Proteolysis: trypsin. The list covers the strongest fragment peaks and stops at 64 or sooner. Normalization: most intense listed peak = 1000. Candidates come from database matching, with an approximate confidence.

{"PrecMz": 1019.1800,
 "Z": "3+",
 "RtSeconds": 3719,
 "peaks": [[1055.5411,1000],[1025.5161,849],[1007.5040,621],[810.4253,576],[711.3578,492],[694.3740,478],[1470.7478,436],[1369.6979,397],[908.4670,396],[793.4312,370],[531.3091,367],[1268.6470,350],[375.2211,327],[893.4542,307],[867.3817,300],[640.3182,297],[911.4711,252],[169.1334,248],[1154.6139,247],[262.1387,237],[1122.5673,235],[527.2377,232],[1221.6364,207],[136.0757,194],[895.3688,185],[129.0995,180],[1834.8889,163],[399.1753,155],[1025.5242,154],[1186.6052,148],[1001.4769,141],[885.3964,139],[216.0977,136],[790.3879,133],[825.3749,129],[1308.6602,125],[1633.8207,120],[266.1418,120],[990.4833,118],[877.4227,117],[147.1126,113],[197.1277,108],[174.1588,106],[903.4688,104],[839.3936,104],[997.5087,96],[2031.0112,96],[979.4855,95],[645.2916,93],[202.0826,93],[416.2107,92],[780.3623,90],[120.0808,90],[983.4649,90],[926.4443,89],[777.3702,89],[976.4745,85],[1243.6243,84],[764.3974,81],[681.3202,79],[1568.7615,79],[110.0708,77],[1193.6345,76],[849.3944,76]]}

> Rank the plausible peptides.
FNHQLAVTNPVSNYTTNVFDVYGVIDK, 99%

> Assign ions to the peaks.
147.1126 = y1 | 262.1387 = y2 | 375.2211 = y3 | 531.3091 = y5 | 694.3740 = y6 | 793.4312 = y7 | 908.4670 = y8 | 1055.5411 = y9 | 1154.6139 = y10 | 1268.6470 = y11 | 1369.6979 = y12 | 1470.7478 = y13 | 1633.8207 = y14 | 1834.8889 = y16 | 2031.0112 = y18 | 399.1753 = b3 | 527.2377 = b4 | 640.3182 = b5 | 711.3578 = b6 | 810.4253 = b7 | 911.4711 = b8 | 1025.5161 = b9 | 1122.5673 = b10 | 1221.6364 = b11 | 1308.6602 = b12 | 893.4542 = b8-18 | 1007.5040 = b9-18 | 1568.7615 = b14-17 | 1193.6345 = a11 | 169.1334 = internal PV-28 | 197.1277 = internal PV | 202.0826 = internal SN | 216.0977 = internal TN | 416.2107 = internal TTNV | 110.0708 = immonium H | 120.0808 = immonium F | 136.0757 = immonium Y

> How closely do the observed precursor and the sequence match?
Against the calculated m/z of 1019.1768, the error is +3.1 ppm.

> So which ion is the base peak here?
The ion y9 accounts for m/z 1055.5411: the last 9 residues (FDVYGVIDK), charge 1+.

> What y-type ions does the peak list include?
y1, y2, y3, y5, y6, y7, y8, y9, y10, y11, y12, y13, y14, y16 and y18.

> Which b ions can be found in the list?
b3, b4, b5, b6, b7, b8, b9, b10, b11 and b12.